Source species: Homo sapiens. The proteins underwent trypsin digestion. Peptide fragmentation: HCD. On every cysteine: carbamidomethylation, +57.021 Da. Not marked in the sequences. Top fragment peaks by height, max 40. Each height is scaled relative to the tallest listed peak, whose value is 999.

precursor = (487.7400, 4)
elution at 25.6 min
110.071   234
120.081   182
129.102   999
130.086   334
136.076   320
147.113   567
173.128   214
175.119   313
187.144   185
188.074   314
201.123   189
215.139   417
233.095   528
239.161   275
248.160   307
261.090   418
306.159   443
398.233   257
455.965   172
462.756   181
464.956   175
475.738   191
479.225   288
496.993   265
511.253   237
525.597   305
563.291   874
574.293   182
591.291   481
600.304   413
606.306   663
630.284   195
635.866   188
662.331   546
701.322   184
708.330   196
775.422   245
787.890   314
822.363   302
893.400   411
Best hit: MEIYRPHKANAEEMTK
Match probability: 99%
Mods: none; Molecular formula: C83H134N24O26S2; Monoisotopic mass: 1946.9343 Da; Error: -1.7 ppm; Taxon: Homo sapiens; Measured neutral mass: 1946.931 Da; Residues the ladder does not order: Y4-H7, A11-M14
Identified fragments:
110.071   234 imm H
120.081   182 n/a
129.102   999 y1-H2O+
130.086   334 y1-NH3+
136.076   320 imm Y
147.113   567 y1+
173.128   214 n/a
175.119   313 n/a
187.144   185 n/a
188.074   314 n/a
201.123   189 n/a
215.139   417 n/a
233.095   528 a2+
239.161   275 n/a
248.160   307 y2+
261.090   418 b2+
306.159   443 n/a
398.233   257 n/a
455.965   172 n/a
462.756   181 n/a
464.956   175 n/a
475.738   191 n/a
479.225   288 n/a
496.993   265 n/a
511.253   237 y9++
525.597   305 y13+++
563.291   874 y14+++
574.293   182 n/a
591.291   481 n/a
600.304   413 n/a
606.306   663 y15+++
630.284   195 n/a
635.866   188 n/a
662.331   546 n/a
701.322   184 n/a
708.330   196 y6+
775.422   245 n/a
787.890   314 y13++
822.363   302 y7+
893.400   411 y8+